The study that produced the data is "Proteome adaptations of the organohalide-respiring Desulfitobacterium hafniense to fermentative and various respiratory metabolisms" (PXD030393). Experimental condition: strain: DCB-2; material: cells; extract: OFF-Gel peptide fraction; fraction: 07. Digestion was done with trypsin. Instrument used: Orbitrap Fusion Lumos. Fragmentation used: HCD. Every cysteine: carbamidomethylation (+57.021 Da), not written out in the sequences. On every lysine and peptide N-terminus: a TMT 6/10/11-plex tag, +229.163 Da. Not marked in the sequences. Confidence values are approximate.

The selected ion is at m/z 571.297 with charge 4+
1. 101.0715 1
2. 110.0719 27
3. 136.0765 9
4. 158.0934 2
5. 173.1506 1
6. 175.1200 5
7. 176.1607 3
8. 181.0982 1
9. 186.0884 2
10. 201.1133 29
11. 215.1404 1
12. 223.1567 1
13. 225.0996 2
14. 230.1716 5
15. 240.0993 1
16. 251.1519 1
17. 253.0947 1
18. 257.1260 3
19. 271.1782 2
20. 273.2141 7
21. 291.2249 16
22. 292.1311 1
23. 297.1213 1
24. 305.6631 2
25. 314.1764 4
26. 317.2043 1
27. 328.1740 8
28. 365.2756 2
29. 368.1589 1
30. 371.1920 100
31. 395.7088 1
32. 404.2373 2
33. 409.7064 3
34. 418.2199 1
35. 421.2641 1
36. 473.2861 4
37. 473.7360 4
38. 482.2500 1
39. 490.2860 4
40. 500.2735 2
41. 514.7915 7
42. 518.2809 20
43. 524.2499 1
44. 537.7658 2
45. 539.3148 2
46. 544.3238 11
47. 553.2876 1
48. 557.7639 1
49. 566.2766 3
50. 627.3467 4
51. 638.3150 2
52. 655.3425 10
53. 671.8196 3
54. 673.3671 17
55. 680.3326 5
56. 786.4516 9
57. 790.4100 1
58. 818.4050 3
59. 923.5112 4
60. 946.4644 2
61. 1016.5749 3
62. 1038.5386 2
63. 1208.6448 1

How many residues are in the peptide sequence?
Its length is 18 residues.

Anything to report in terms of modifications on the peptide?
No.

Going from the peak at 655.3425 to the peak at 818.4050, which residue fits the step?
The gap amounts to 163.0625; the matching residue is tyrosine (Y) at residue mass 163.0633.

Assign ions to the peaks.
immonium Q 101.0715
immonium H 110.0719
immonium Y 136.0765
y1-NH3 158.0934
y1 175.1200
internal-QG 186.0884
internal-HL-CO 223.1567
internal-DH-CO 225.0996
tag ion 230.1716
internal-HL 251.1519
internal-DH 253.0947
internal-QQ 257.1260
y2-NH3 271.1782
internal-YQ 292.1311
b1 317.2043
b4++ 328.1740
internal-LEAG 371.1920
b2 404.2373
b5++ 409.7064
y4 473.2861
b6++ 473.7360
a3 490.2860
b3-H2O 500.2735
b3 518.2809
b7++ 537.7658
y5 544.3238
b8-NH3++ 557.7639
b8++ 566.2766
a4 627.3467
b4-NH3 638.3150
b4 655.3425
b10-NH3++ 671.8196
y6 673.3671
b10++ 680.3326
y7 786.4516
a5 790.4100
b5 818.4050
y8 923.5112
b6 946.4644
y9 1038.5386
y11 1208.6448

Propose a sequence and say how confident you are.
SSNHYQQGLDHLEAGQLR - 0.99

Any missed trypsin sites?
None.

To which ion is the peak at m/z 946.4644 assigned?
At m/z 946.4644 the ion is b6, which denotes the first 6 residues (SSNHYQ), charge 1+.